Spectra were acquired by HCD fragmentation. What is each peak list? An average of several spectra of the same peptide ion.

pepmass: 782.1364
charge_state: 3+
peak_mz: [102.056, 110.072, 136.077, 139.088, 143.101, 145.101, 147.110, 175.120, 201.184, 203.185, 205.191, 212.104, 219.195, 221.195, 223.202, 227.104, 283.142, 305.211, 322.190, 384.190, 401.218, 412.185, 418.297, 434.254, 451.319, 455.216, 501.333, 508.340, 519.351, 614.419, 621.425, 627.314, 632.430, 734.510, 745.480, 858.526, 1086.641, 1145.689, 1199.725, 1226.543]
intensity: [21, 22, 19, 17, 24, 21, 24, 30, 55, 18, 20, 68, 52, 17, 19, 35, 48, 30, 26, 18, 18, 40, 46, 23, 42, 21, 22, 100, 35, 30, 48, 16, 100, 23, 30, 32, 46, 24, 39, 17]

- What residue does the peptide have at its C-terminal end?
  Lysine (K)

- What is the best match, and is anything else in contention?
  [+304.2054]-LTIPEVELPNAELLGK[+304.2054]
How sure: very strong, 99%

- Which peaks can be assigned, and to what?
  632.43,b3
508.34,y2
212.10,int. PN
621.43,y3
283.14,int. PNA
1086.64,b7
418.30,b1
451.32,y1
412.19,int. PNAE
1199.73,b8
227.10,int. PE
519.35,b2
858.53,b5
305.21,intact tag
614.42,b3-H2O
1145.69,y8
734.51,y4
501.33,b2-H2O
455.22,int. PEVE
102.06,imm E

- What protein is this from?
  ATP-dependent RNA helicase DeaD (deaD, P0A9P6), residues 366 to 381.

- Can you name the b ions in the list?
  b1, b2, b3, b5, b7 and b8.

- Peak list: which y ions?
  y1, y2, y3, y4 and y8.